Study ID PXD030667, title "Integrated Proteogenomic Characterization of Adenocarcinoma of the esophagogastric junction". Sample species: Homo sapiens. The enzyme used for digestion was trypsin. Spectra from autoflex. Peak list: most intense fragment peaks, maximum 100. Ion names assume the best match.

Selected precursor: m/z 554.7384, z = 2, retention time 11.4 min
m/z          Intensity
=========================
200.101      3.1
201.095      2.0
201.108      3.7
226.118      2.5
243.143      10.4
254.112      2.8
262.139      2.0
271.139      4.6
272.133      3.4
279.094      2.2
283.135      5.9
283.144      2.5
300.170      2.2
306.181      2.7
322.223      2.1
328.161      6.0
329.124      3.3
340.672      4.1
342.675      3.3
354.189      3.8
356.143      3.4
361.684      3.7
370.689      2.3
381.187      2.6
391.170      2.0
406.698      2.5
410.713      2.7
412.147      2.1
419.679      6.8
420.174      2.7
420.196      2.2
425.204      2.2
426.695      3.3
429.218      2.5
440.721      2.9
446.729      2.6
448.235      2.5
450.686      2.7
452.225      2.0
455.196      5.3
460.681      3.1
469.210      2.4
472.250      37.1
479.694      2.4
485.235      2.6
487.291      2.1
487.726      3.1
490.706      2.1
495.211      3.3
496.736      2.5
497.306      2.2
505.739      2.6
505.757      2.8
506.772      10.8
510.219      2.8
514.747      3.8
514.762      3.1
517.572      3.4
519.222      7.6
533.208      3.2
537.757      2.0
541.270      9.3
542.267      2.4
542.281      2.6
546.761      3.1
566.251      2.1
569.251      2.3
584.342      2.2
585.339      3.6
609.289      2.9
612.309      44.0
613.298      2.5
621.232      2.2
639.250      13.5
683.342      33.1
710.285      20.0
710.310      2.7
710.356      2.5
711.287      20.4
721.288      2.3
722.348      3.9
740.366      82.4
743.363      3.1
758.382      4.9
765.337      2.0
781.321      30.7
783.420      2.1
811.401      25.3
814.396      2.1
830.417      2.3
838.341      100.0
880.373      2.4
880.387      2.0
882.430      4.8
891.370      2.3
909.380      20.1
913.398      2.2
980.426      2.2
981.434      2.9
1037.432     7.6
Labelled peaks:
200.101 b3
243.143 a4
271.139 b4
328.161 b5
370.689 y8-98^2+
381.187 b6-18
391.170 y7^2+
419.679 y8^2+
452.225 b7-18
455.196 y9^2+
472.250 y4
490.706 y10^2+
505.757 precursor-98^2+
510.219 y11-18^2+
519.222 y11^2+
541.270 y5-98
612.309 y6-98
621.232 y5-18
639.250 y5
683.342 y7-98
710.285 y6
740.366 y8-98
781.321 y7
811.401 y9-98
838.341 y8
882.430 y10-98
891.370 y9-18
909.380 y9
980.426 y10
1037.432 y11
Proposed peptides: {"AGAAGAAS[+79.9663]PEAR": "99%"}
Calculated mass: 1107.4710 Da; Intensity explained: 69%; Backbone bonds with an ion: 8 of 11; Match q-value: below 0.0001; Neutral mass: 1107.462 Da; Order taken from the database: P9-R12